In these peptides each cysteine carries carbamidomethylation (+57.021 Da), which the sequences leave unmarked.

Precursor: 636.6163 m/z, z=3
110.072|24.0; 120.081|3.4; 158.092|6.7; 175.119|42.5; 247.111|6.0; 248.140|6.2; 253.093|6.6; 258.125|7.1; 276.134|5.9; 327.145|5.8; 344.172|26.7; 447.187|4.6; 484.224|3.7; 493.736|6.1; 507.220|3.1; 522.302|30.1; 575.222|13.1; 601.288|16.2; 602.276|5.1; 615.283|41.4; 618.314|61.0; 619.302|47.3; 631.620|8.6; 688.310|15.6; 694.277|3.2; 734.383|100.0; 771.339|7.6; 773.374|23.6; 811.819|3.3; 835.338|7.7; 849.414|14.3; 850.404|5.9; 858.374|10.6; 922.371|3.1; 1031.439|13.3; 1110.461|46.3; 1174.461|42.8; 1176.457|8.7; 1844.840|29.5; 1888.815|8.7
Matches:
1. RCEELM[+15.9949]SHDPDYAIR - 0.99
Modified residues: oxidation on M6
Chemical formula: C78H122N24O28S2
Error: -1.6 ppm
Intensity explained: 58%
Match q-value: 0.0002
Observed mass: 1906.827 Da
Ion assignments:
734.38: y6
1110.46: b9-CH4SO
1174.46: b9
175.12: y1
615.28: precursor-CH4SO(3+)
522.30: y4
110.07: immonium H
688.31: b5
849.41: y7
575.22: b4
858.37: b14-H2O(2+)
835.34: b6
771.34: b6-CH4SO
158.09: y1-NH3
253.09: internal HD
493.74: y8(2+)
447.19: internal PDYA
922.37: b7

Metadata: The analysed material came from Drosophila melanogaster. Sample details: strain: w1118; material: sperm from seminal vesicles; time: 7 days old; medium: cornmeal medium. The digesting enzyme was trypsin. Mass spectrometer used: Q Exactive.